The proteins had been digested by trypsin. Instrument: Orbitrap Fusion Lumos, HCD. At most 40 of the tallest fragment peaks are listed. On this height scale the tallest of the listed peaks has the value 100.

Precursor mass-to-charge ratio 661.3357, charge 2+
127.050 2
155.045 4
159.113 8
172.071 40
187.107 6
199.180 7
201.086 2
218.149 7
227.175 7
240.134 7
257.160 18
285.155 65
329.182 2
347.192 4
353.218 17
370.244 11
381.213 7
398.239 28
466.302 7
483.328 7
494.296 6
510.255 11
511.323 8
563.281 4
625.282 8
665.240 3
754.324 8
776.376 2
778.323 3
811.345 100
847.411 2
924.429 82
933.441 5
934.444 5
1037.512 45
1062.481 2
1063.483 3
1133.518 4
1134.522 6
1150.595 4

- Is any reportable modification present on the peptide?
  No modifications to list.

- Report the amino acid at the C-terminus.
  Lysine (K)

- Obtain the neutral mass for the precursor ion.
  M = (m/z − 1.00728) × 2 = 1320.657 Da.

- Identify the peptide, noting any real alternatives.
  GNILLGEDYEAK, 99%

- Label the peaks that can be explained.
  y7 (811.345) | y8 (924.429) | b3 (285.155) | y9 (1037.512) | b2 (172.071) | b4 (398.239) | a3 (257.160) | a4 (370.244) | y4 (510.255) | y6 (754.324) | b5 (511.323) | y5 (625.282) | y2 (218.149) | b4-NH3 (381.213) | a5 (483.328) | internal IL (227.175) | internal IL-CO (199.180) | b5-NH3 (494.296) | b2-NH3 (155.045) | y3 (347.192) | y10 (1150.595) | y3-H2O (329.182) | internal EA (201.086)